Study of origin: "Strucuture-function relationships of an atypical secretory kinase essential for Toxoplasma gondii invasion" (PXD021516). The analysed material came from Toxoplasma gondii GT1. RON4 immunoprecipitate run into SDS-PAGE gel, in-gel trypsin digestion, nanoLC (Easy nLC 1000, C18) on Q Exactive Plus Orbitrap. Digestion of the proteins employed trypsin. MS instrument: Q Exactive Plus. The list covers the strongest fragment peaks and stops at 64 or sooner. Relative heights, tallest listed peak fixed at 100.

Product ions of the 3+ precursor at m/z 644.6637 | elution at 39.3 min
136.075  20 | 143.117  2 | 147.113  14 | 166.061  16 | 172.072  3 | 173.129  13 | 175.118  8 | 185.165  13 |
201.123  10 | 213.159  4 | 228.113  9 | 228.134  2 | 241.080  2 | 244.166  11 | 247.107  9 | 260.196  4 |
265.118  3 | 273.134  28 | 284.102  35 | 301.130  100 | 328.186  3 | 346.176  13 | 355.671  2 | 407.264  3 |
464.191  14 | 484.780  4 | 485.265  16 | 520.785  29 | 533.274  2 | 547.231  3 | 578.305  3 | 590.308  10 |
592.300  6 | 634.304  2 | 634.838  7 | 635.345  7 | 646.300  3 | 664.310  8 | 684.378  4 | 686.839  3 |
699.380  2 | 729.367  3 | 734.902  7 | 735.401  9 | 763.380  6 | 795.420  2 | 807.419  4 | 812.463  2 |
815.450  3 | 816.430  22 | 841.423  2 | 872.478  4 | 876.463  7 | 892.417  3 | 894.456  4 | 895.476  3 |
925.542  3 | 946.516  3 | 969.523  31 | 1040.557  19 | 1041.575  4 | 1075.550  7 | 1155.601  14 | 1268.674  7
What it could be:
1) YHYTVIDAPGHRDFIK	secure, 99%
Modified residues: none
Formula: C90H130N24O24
Error: +0.1 ppm
Bond coverage: 13 of 15
Order taken from the database: H11-D13
Assigned peaks:
- Imm-Y, 136.075
- y1, 147.113
- int TV-CO, 173.129
- int VI-CO, 185.165
- int TV, 201.123
- int VI, 213.159
- int YT-H2O, 247.107
- y2, 260.196
- int YT, 265.118
- a2, 273.134
- b2, 301.130
- int VID, 328.186
- y3, 407.264
- b3, 464.191
- y8 2+, 485.265
- y9 2+, 520.785
- b4-H2O, 547.231
- y10 2+, 578.305
- y15 3+, 590.308
- y11 2+, 634.838
- y11 2+ isotope, 635.345
- b5-H2O, 646.300
- b5, 664.310
- y12 2+, 684.378
- y13 2+, 734.902
- y13 2+ isotope, 735.401
- y14-H2O 2+, 807.419
- y6, 815.450
- y14 2+, 816.430
- y7, 872.478
- b7, 892.417
- y8, 969.523
- y9, 1040.557
- y10, 1155.601
- y11, 1268.674